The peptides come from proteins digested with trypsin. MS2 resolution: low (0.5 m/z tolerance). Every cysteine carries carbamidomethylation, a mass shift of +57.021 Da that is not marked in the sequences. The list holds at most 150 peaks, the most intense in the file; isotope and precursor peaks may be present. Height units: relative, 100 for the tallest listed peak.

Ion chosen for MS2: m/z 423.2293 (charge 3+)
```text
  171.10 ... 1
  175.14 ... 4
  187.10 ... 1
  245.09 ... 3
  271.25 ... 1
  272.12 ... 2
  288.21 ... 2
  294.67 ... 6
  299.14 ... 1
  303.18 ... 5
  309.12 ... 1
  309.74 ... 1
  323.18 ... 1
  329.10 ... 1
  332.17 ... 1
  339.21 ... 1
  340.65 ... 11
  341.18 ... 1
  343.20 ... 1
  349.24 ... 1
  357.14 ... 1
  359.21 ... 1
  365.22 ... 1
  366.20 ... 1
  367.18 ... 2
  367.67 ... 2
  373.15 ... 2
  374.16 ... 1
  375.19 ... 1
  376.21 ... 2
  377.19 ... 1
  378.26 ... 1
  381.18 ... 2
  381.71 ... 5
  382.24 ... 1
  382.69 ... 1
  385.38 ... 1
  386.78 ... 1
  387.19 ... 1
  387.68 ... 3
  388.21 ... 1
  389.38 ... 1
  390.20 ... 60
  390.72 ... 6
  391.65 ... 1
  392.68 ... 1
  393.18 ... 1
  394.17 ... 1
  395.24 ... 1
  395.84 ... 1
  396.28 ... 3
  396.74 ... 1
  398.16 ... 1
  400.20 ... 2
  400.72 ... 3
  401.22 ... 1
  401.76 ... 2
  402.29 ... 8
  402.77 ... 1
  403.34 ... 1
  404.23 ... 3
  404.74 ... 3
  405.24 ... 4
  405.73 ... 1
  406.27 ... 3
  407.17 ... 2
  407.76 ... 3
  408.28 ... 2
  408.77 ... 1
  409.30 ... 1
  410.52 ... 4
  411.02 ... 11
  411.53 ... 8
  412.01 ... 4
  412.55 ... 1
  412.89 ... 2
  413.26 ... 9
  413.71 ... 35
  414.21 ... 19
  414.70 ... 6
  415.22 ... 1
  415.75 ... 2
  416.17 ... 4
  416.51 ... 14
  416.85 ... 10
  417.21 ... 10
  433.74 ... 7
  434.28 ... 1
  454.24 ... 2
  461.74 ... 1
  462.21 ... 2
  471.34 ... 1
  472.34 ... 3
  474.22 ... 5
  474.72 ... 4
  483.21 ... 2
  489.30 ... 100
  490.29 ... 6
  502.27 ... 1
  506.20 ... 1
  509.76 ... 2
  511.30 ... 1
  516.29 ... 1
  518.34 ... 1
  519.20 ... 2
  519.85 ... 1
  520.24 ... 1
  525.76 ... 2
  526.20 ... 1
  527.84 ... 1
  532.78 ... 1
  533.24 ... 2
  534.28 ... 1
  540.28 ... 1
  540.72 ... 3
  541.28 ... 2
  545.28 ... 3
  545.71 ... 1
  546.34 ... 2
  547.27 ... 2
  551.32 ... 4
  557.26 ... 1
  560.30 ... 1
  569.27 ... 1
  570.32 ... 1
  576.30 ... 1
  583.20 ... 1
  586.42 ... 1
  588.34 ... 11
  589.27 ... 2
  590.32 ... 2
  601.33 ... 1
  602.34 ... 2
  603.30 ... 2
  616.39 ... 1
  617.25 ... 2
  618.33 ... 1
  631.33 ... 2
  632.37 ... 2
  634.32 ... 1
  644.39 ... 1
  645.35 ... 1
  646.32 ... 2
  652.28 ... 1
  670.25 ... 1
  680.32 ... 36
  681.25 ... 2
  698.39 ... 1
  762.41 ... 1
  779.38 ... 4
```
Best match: HVVTNEVSVQR [very strong]
Intensity explained: 49% | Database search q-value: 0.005
Peaks accounted for: 489.30 y4 | 390.20 b7^2 | 680.32 b6 | 416.51 y7^2 | 588.34 y5 | 340.65 b6^2 | 417.21 precursor-H2O^3 | 402.29 y3 | 433.74 b8^2 | 294.67 y5^2 | 490.29 y4 isotope | 303.18 y2 | 779.38 b7 | 551.32 b5 | 175.14 y1 | 681.25 b6 isotope | 533.24 b5-H2O | 589.27 y5 isotope